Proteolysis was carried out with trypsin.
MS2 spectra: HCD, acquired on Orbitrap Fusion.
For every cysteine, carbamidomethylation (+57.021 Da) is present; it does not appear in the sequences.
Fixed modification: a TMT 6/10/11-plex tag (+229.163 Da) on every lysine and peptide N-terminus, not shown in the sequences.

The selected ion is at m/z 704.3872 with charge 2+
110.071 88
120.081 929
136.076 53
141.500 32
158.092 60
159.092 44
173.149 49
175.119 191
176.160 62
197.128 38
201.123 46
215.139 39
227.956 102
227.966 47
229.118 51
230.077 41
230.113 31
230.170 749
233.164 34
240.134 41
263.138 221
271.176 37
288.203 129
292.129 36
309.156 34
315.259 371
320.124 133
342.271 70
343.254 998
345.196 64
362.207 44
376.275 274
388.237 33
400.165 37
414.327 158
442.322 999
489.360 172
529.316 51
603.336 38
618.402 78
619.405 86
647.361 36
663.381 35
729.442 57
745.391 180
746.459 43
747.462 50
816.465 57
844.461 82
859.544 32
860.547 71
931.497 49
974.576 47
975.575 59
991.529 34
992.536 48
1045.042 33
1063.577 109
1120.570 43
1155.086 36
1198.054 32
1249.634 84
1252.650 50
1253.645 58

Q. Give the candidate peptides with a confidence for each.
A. DAISEVFELR (confidence 99%)

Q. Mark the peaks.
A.
imm. F 120.081
y1-NH3 158.092
y1 175.119
whole tag 230.170
y2-NH3 271.176
y2 288.203
b1 345.196
a2 388.237
b3 529.316
y5 663.381
b5 745.391
a6 816.465
b6 844.461
b7 991.529
y8 992.536
y9 1063.577
b8 1120.570

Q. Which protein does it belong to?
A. GH16429p (RagC-D, Q7K519), residues 336 to 345.

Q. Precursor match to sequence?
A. Calculation gives m/z 704.3877, hence an error of -0.7 ppm.

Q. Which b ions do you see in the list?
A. b1, b3, b5, b6, b7 and b8.